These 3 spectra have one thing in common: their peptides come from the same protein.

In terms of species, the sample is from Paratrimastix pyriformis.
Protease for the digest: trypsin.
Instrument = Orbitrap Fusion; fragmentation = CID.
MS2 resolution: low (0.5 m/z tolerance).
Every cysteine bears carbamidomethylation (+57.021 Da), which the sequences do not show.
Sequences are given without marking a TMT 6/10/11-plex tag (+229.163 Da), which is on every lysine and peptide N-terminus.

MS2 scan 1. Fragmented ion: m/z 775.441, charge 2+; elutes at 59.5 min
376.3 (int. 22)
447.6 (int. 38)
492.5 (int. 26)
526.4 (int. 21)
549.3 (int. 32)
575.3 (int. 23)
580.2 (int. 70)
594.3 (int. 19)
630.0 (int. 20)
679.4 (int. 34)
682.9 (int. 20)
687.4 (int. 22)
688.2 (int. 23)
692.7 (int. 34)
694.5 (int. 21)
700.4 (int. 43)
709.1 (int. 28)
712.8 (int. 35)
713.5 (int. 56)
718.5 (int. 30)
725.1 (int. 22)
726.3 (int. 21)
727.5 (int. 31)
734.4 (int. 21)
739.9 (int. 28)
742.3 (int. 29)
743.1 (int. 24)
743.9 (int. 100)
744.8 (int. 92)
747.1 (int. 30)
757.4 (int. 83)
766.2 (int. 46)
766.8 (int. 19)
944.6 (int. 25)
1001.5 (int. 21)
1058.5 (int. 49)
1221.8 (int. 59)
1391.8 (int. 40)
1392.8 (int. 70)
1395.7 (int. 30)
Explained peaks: y1 376.3; y2 447.6; y3 575.3; y7 944.6; y8 1001.5; y9 1058.5; y10 1221.8; b3 549.3; b6-H2O 742.3; b2 or y8-H2O²⁺ 492.5; p-H2O²⁺ 766.2
Best match: VYGGPGSQQAK
Probability correct: 0.99

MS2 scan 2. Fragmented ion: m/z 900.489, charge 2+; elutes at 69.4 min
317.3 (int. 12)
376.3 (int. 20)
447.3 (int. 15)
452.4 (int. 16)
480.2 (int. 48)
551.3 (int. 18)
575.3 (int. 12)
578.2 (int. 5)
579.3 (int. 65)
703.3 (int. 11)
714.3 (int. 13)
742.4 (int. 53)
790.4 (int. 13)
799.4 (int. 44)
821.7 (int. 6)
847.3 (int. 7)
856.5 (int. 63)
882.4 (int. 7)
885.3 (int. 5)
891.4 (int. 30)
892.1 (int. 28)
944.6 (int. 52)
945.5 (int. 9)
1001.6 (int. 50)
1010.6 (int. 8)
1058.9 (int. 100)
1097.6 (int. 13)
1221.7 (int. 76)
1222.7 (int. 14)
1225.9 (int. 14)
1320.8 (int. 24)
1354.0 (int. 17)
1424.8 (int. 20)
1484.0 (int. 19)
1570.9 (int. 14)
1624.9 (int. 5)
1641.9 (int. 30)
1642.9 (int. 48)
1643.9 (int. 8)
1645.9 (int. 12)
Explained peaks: y1 376.3; y2 447.3; y3 575.3; y4 703.3; y5 790.4; y6 847.3; y7 944.6; y8 1001.6; y9 1058.9; y10 1221.7; y11 1320.8; y12 1484.0; b1 317.3; b2 480.2; b3 579.3; b4 742.4; b5 799.4; b6 856.5; b8 1010.6; b9 1097.6; b10 1225.9; b12 1424.8; a2 452.4; a3 551.3; a4 714.3; p-H2O²⁺ 891.4; y7 iso1 945.5; y10 iso1 1222.7
Best match: SYVYGGPGSQQAK
Probability correct: 0.99

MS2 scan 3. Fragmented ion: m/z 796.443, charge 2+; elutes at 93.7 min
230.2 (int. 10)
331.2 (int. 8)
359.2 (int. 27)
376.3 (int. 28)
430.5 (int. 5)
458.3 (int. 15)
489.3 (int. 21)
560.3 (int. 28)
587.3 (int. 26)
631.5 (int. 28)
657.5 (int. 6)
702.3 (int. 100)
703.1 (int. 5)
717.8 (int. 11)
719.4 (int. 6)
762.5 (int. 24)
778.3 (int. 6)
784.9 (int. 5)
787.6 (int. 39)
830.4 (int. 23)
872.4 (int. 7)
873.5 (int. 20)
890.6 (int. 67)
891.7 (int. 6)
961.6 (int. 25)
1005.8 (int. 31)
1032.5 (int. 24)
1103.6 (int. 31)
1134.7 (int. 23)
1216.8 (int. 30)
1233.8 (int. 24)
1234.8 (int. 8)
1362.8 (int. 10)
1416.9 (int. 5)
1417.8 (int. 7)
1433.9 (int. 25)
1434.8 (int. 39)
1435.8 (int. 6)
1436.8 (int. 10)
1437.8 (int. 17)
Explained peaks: y1 376.3; y2 489.3; y3 560.3; y4 631.5; y5 762.5; y6 890.6; y7 1005.8; y8 1134.7; y9 1233.8; b1 359.2; b2 458.3; b3 587.3; b4 702.3; b5 830.4; b6 961.6; b7 1032.5; b8 1103.6; y6-NH3 873.5; a1 331.2; a2 430.5; b9 or y9-NH3 1216.8; p-H2O²⁺ 787.6; b4 iso1 703.1; y6 iso1 891.7; y9 iso1 1234.8
Best match: EVEDQMAALK
Probability correct: 0.99

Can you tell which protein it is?
Dipeptidyl aminopeptidase B (PAPYR_5203, A0ABQ8UI67).

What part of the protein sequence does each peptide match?
SYVYGGPGSQQAK (575-587), VYGGPGSQQAK (577-587), EVEDQMAALK (633-642).

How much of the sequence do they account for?
They cover 23 of 817 residues (3%).